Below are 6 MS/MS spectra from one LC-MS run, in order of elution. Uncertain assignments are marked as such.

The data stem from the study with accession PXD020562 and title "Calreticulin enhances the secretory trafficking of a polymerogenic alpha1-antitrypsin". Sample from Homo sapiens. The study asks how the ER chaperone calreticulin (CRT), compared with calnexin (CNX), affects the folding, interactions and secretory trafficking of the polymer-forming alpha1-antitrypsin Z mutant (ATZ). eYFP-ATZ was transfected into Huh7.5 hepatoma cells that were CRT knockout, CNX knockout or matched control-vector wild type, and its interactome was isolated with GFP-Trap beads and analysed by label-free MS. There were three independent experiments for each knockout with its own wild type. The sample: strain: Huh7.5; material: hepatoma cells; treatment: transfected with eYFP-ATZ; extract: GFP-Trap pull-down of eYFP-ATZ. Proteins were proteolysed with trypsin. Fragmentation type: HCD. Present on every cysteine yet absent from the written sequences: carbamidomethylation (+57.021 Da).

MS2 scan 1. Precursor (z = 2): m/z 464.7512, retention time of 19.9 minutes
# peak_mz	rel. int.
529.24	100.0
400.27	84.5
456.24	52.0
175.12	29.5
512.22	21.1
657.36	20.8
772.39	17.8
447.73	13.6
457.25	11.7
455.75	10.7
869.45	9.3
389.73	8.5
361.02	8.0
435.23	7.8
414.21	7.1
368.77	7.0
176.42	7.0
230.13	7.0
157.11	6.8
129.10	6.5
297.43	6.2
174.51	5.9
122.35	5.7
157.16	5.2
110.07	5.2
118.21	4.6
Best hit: RDAADKPR - 0.99
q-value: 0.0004 | Neutral mass: 927.488 Da
Annotated peaks:
- 175.12: y1
- 400.27: y3
- 657.36: y6
- 772.39: y7
- 414.21: b4
- 529.24: b5
- 157.11: y1-18
- 512.22: b5-17
- 455.75: precursor-18^2+
- 456.24: precursor-17^2+

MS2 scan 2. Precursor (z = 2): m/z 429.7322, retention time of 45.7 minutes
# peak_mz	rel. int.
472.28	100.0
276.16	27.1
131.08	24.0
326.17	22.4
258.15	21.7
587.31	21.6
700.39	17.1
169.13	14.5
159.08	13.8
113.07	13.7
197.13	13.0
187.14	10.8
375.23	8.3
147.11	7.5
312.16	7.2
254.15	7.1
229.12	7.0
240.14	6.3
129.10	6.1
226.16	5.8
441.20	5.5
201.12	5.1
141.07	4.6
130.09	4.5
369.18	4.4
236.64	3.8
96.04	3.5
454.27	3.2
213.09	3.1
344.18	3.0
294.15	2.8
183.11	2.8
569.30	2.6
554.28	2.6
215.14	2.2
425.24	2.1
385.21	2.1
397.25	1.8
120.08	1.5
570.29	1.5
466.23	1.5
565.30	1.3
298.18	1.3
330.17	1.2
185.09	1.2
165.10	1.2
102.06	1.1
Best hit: GTLDPVEK - 0.99
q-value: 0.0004 | Neutral mass: 857.450 Da
Annotated peaks:
- 147.11: y1
- 276.16: y2
- 375.23: y3
- 472.28: y4
- 236.64: y4^2+
- 587.31: y5
- 700.39: y6
- 159.08: b2
- 129.10: y1-18
- 130.09: y1-17
- 258.15: y2-18
- 454.27: y4-18
- 569.30: y5-18
- 141.07: b2-18
- 254.15: b3-18
- 369.18: b4-18
- 466.23: b5-18
- 565.30: b6-18
- 131.08: a2
- 169.13: PV-28 internal
- 185.09: DP-28 internal
- 187.14: TL-28 internal
- 197.13: PV internal
- 201.12: LD-28 internal
- 213.09: DP internal
- 215.14: TL internal
- 229.12: LD internal
- 312.16: DPV internal
- 326.17: LDP internal
- 330.17: TLD internal
- 425.24: LDPV internal
- 441.20: DPVE internal
- 102.06: E immonium

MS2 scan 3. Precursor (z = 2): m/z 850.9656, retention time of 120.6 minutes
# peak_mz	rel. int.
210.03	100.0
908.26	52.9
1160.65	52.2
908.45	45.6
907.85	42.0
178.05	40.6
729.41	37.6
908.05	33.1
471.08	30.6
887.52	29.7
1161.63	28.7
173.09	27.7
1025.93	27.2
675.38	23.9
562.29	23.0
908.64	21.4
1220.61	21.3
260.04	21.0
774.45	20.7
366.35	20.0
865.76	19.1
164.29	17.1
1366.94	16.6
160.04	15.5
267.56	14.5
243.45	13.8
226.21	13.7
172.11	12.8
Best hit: TAAPTVCLLVLSQAEK - 0.90
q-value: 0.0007 | Neutral mass: 1699.917 Da
Annotated peaks:
- 562.29: y5
- 675.38: y6
- 774.45: y7
- 887.52: y8
- 1160.65: y10
- 729.41: y13^2+
- 173.09: b2

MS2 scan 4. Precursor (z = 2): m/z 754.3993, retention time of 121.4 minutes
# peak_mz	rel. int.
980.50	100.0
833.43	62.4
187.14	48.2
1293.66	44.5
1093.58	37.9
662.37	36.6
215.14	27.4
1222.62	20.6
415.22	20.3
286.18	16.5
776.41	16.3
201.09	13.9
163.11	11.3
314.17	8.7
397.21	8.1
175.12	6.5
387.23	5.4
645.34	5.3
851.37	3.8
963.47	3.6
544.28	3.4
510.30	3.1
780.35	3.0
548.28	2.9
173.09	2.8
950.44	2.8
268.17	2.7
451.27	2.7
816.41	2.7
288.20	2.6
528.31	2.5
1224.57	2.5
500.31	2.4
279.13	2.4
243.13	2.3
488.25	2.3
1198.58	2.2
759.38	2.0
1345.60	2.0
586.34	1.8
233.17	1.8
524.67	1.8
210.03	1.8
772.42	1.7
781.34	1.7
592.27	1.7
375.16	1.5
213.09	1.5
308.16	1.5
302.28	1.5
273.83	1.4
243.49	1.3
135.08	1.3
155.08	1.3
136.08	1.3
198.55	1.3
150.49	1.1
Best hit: TIAEIFGNPNYLR - 0.99
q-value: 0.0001 | Neutral mass: 1506.784 Da
Annotated peaks:
- 175.12: y1
- 288.20: y2
- 451.27: y3
- 662.37: y5
- 776.41: y6
- 833.43: y7
- 980.50: y8
- 1093.58: y9
- 1222.62: y10
- 1293.66: y11
- 215.14: b2
- 286.18: b3
- 415.22: b4
- 528.31: b5
- 548.28: y4-17
- 645.34: y5-17
- 759.38: y6-17
- 816.41: y7-17
- 963.47: y8-17
- 268.17: b3-18
- 397.21: b4-18
- 510.30: b5-18
- 187.14: a2
- 387.23: a4
- 500.31: a5
- 173.09: AE-28 internal
- 201.09: AE internal
- 243.13: EI internal
- 314.17: IAE internal
- 488.25: PNYL internal
- 136.08: Y immonium

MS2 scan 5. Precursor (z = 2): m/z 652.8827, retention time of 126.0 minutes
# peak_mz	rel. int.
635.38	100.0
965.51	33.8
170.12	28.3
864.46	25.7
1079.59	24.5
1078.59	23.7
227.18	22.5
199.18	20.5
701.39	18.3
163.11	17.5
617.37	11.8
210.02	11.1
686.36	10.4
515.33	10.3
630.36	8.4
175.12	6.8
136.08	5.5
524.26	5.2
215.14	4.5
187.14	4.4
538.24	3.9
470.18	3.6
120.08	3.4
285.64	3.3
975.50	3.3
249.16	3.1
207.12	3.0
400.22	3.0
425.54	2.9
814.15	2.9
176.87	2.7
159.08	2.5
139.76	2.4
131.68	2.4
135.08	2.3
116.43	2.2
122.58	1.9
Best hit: LLLTYADNILR - 0.99
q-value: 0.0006 | Neutral mass: 1303.751 Da
Annotated peaks:
- 175.12: y1
- 515.33: y4
- 630.36: y5
- 701.39: y6
- 864.46: y7
- 965.51: y8
- 1078.59: y9
- 227.18: b2
- 199.18: a2
- 136.08: Y immonium
- 1079.59: y9 iso1

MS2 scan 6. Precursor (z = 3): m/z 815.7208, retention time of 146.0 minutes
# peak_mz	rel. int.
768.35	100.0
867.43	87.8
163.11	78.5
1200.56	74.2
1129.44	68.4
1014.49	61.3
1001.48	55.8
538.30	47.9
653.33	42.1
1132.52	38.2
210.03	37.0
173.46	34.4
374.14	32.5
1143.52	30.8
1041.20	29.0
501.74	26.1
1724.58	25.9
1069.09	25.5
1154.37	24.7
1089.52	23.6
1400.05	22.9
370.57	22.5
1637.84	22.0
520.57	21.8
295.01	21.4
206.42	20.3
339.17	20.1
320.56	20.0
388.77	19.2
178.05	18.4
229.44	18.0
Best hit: AGVPMEVM[Oxidation]GLMLGEFVDDYTVR - 0.50; or AGVPM[Oxidation]EVMGLMLGEFVDDYTVR - 0.40
Neutral mass: 2444.141 Da
Annotated peaks (first sequence):
- 538.30: y4
- 653.33: y5
- 768.35: y6
- 867.43: y7
- 1014.49: y8
- 1143.52: y9
- 1200.56: y10
- 1001.48: b10
- 1132.52: b11